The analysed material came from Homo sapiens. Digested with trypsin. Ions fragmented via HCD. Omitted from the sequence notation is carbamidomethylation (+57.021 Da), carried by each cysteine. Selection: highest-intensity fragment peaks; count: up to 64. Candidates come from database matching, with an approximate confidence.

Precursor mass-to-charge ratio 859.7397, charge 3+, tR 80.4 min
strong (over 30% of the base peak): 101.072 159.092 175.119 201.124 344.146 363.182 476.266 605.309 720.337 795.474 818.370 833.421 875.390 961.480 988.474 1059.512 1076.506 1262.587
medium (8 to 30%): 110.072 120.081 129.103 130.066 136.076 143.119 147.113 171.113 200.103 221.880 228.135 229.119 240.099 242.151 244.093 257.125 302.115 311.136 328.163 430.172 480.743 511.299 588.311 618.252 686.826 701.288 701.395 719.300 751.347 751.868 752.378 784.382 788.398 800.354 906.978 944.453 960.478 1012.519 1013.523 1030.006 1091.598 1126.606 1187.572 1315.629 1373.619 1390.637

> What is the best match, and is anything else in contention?
  YTEHSTVGLAQQWDQLDQ(deam)LGMR	0.99

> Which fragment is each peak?
175.12 -> y1 | 363.18 -> y3 | 476.27 -> y4 | 605.31 -> y5 | 720.34 -> y6 | 833.42 -> y7 | 961.48 -> y8 | 1076.51 -> y9 | 1262.59 -> y10 | 1390.64 -> y11 | 618.25 -> b5 | 719.30 -> b6 | 818.37 -> b7 | 875.39 -> b8 | 988.47 -> b9 | 1059.51 -> b10 | 1187.57 -> b11 | 1315.63 -> b12 | 944.45 -> y8-NH3 | 1373.62 -> y11-NH3 | 686.83 -> y11-H2O^2 | 701.29 -> b6-H2O | 800.35 -> b7-H2O | 960.48 -> a9 | 143.12 -> int GL-CO | 171.11 -> int GL | 200.10 -> int AQ | 201.12 -> int TV | 229.12 -> int LD | 242.15 -> int QL | 244.09 -> int DQ | 257.13 -> int QQ | 302.12 -> int WD | 328.16 -> int AQQ | 430.17 -> int QWD | 101.07 -> Imm-Q | 110.07 -> Imm-H | 136.08 -> Imm-Y | 159.09 -> Imm-W